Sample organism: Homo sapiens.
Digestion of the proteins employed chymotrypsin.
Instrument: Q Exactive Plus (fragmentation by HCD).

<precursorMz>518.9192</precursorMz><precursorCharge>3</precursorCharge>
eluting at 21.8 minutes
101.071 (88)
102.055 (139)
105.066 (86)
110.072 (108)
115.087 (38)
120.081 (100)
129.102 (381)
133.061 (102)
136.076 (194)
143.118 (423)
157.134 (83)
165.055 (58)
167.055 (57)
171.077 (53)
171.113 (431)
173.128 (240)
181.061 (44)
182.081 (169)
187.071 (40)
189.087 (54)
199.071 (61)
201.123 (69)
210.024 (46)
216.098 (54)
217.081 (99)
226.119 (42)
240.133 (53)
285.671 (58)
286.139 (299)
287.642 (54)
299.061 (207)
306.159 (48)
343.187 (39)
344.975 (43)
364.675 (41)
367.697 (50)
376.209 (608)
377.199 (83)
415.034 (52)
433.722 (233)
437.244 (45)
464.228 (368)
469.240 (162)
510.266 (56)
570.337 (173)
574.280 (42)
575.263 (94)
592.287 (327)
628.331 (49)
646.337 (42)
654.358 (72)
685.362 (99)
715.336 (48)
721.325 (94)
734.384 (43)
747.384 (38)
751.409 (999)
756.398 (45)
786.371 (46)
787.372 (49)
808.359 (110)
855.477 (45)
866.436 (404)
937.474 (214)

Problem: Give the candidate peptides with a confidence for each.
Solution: SLKESTTSEQSARM (99%)

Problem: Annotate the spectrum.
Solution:
y_2	306.159
y_3	377.199
y_4	464.228
y_5	592.287
y_6	721.325
y_7	808.359
b_2	201.123
b_6	646.337
b_7	747.384
y_5-H2O	574.280
y_5-NH3	575.263
y_5-H2O 2+	287.642
b_6-H2O	628.331
a_2	173.128
immonium Q	101.071
immonium E	102.055